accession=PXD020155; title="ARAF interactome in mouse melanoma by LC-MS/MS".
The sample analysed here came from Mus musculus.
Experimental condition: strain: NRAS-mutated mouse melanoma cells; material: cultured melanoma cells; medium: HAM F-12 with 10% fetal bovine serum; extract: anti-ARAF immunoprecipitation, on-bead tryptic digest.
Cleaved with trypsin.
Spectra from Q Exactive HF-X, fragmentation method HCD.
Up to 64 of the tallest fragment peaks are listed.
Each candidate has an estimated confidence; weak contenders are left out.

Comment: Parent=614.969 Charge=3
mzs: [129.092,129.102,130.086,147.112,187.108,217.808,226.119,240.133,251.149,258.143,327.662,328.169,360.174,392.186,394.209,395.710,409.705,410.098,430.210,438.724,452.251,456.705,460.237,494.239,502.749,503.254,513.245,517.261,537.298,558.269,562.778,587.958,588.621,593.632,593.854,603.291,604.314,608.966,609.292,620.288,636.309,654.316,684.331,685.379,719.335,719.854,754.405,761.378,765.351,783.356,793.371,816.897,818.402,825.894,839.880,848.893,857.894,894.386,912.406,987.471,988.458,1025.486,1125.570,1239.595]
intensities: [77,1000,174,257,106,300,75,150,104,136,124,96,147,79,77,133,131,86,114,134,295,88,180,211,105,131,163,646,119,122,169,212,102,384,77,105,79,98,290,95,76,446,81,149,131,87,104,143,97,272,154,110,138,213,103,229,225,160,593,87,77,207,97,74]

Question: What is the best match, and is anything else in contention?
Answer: KEM[Oxidation]AKDVIEEHGPSEK
Estimated probability: 99%

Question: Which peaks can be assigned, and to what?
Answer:
  129.102 y1-H2O
  130.086 y1-NH3
  147.112 y1
  240.133 b2-H2O
  258.143 b2
  327.662 y6^2
  360.174 b6^2
  392.186 y7^2
  409.705 b7^2
  456.705 y8^2
  460.237 y4
  513.245 y9^2
  517.261 y5
  562.778 y10^2
  593.632 precursor-CH4SO^3
  604.314 b5
  608.966 precursor-H2O^3
  609.292 precursor-NH3^3
  620.288 y11^2
  636.309 y6-H2O
  654.316 y6
  684.331 y12^2
  719.335 b6
  719.854 y13^2
  754.405 b7-CH4SO
  761.378 y14-CH4SO^2
  765.351 y7-H2O
  783.356 y7
  793.371 y14^2
  818.402 b7
  825.894 y15-CH4SO^2
  839.880 b15-H2O^2
  848.893 b15^2
  857.894 y15^2
  894.386 y8-H2O
  912.406 y8
  1025.486 y9
  1125.570 b10-CH4SO
  1239.595 y11

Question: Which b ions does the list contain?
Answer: b2, b5, b6, b7 and b15.

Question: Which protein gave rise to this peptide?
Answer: RNA-binding protein FXR1 (Fxr1, Q61584), residues 619 to 634.

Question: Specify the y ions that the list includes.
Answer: y1, y4, y5, y6, y7, y8, y9, y10, y11, y12, y13, y14 and y15.